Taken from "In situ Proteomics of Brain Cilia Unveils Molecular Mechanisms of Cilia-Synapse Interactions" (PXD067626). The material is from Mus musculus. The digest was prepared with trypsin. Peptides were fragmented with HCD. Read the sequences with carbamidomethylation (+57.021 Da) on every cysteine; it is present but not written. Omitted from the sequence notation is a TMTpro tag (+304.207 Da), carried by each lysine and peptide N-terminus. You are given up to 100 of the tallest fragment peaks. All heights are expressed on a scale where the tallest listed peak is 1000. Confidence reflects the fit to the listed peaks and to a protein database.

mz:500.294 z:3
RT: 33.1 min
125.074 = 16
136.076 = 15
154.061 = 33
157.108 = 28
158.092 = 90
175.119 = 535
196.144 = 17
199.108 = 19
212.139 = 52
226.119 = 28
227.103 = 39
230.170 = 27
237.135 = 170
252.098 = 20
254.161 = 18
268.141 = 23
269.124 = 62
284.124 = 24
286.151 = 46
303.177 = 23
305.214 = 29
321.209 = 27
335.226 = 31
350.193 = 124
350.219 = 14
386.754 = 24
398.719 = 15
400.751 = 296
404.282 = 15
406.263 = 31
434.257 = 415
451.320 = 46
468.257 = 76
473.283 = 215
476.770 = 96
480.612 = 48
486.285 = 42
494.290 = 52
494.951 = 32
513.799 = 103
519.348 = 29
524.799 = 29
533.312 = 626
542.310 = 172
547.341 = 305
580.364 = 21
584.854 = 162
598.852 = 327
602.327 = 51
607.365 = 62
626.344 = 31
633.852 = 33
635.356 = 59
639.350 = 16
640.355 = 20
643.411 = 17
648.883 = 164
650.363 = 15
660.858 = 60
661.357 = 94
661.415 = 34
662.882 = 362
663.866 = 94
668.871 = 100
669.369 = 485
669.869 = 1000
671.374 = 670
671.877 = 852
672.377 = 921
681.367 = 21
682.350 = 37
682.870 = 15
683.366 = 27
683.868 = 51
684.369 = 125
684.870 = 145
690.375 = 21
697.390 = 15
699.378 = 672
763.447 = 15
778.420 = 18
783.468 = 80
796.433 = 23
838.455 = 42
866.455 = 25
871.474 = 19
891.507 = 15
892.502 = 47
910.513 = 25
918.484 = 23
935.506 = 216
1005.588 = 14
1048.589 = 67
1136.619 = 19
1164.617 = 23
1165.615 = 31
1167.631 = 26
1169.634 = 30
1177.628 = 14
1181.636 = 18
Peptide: ELPRPEGLQR
Confidence: 0.99
Chemical formula: C59[13C]7H112N18[15N]2O19 | Calculated monoisotopic mass: 1497.8588 Da | Matched intensity: 45% | Bonds covered: 8 of 9 | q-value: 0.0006 | Protein: Sepiapterin reductase (Spr, Q64105) | Residues: 86-95 | Species: Mus musculus | Precursor neutral mass: 1497.860 Da | Stretches of unproven order: P3-R4
Labelled peaks: y1-H2O at 157.108; y1-NH3 at 158.092; y1 at 175.119; internal PE-CO at 199.108; internal PE at 227.103; internal PR at 254.161; internal PEG at 284.124; y2-NH3 at 286.151; y2 at 303.177; whole tag at 305.214; y6++ at 350.193; b4++ at 400.751; a1 at 406.263; b1 at 434.257; y8-NH3++ at 468.257; y4 at 473.283; y8++ at 476.770; precursor-H2O+++ at 494.290; b6++ at 513.799; a2 at 519.348; y9-NH3++ at 524.799; y9++ at 533.312; b7++ at 542.310; b2 at 547.341; b8++ at 598.852; y5 at 602.327; internal PRPEGL at 650.363; b9++ at 662.882; y6-H2O at 681.367; y6-NH3 at 682.350; y6 at 699.378; b4-NH3 at 783.468; y7-NH3 at 838.455; y8-NH3 at 935.506; y9-NH3 at 1048.589